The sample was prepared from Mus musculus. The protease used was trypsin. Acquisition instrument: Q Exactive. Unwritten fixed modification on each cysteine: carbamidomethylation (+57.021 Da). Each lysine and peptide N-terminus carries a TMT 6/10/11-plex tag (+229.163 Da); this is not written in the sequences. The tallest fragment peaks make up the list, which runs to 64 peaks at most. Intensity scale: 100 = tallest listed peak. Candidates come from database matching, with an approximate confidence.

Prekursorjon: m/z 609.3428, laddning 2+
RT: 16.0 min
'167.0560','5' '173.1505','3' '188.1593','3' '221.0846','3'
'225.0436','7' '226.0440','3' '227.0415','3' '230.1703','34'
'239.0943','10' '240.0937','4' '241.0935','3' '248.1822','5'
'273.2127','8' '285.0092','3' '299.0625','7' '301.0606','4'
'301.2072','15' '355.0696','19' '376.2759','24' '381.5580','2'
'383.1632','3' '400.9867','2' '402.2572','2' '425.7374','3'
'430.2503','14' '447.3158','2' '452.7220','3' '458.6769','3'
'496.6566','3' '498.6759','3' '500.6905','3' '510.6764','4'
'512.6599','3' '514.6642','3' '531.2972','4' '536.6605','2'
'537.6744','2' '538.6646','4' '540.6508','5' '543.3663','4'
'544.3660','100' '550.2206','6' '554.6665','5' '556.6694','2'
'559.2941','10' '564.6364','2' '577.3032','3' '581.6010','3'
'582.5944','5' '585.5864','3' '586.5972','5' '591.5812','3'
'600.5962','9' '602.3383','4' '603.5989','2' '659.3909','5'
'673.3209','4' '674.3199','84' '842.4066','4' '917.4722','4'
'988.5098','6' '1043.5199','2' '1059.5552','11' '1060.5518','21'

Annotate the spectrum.
| m/z | ion |
|---|---|
| 376.2759 | y1 +K |
| 447.3158 | y2 +A |
| 544.3660 | y3 +P |
| 659.3909 | y4 +D |
| 917.4722 | y6 +EE |
| 301.2072 | b1 +A |
| 430.2503 | b2 +E |
| 559.2941 | b3 +E |
| 674.3199 | b4 +D |
| 842.4066 | b6 +PA |
| 273.2127 | a1 |
| 402.2572 | a2 |
| 531.2972 | a3 |
| 230.1703 | intact tag |

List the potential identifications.
AEEDPAK
Confidence in the match: 99%
Also possible: nothing close

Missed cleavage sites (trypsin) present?
No missed sites.

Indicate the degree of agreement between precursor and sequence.
With a calculated m/z of 609.3425, the error comes to +0.4 ppm.